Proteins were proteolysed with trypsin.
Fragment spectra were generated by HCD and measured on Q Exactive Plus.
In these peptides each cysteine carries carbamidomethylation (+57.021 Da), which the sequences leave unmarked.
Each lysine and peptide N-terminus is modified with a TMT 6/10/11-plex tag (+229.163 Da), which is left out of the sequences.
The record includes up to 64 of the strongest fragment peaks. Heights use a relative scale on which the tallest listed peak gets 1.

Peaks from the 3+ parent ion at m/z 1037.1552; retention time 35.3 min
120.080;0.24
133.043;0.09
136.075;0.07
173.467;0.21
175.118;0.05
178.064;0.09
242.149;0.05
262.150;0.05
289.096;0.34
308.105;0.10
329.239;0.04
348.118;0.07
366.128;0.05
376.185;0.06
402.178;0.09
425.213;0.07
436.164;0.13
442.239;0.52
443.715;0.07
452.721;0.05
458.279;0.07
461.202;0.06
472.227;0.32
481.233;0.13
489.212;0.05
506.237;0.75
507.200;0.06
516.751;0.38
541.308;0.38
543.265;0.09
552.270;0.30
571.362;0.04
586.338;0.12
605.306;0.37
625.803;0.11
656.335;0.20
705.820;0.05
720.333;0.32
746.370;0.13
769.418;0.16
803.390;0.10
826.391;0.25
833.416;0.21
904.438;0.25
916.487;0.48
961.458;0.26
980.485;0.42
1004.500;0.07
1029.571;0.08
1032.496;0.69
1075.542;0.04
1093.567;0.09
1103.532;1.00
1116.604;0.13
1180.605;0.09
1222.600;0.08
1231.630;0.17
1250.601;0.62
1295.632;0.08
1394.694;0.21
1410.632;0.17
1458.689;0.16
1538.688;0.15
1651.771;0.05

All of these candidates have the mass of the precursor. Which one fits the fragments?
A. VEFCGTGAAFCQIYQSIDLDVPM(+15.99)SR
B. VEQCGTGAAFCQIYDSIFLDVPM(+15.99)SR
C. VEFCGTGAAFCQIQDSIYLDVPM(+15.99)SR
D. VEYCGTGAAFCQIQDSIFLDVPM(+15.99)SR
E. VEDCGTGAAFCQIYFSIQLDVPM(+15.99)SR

B, VEQCGTGAAFCQIYDSIFLDVPM(+15.99)SR. For the b and y ions, the match counts are 9 for A, 24 for B, 9 for C, 12 for D and 10 for E.

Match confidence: secure
Labelled peaks:
- y1, 175.118
- y2, 262.150
- y4, 506.237
- y5, 605.306
- y6, 720.333
- y7, 833.416
- y8, 980.485
- y9, 1093.567
- y10, 1180.605
- y11, 1295.632
- y12, 1458.689
- b1, 329.239
- b2, 458.279
- b3, 586.338
- b4, 746.370
- b5, 803.390
- b6, 904.438
- b7, 961.458
- b8, 1032.496
- b9, 1103.532
- b10, 1250.601
- b11, 1410.632
- b12, 1538.688
- b13, 1651.771
- y4-CH4SO, 442.239
- y4-NH3, 489.212
- y5-CH4SO, 541.308
- y6-CH4SO, 656.335
- y7-CH4SO, 769.418
- y8-CH4SO, 916.487
- y9-CH4SO, 1029.571
- y10-CH4SO, 1116.604
- y11-CH4SO, 1231.630
- y12-CH4SO, 1394.694
- a8, 1004.500
- a9, 1075.542
- a10, 1222.600
- QI internal, 242.149
- QC internal, 289.096
- FC internal, 308.105
- YDS-H2O internal, 348.118
- YDS internal, 366.128
- FLD internal, 376.185
- CQI internal, 402.178
- FCQ internal, 436.164
- AFCQ internal, 507.200
- imm F, 120.080
- imm C(cam), 133.043
- imm Y, 136.075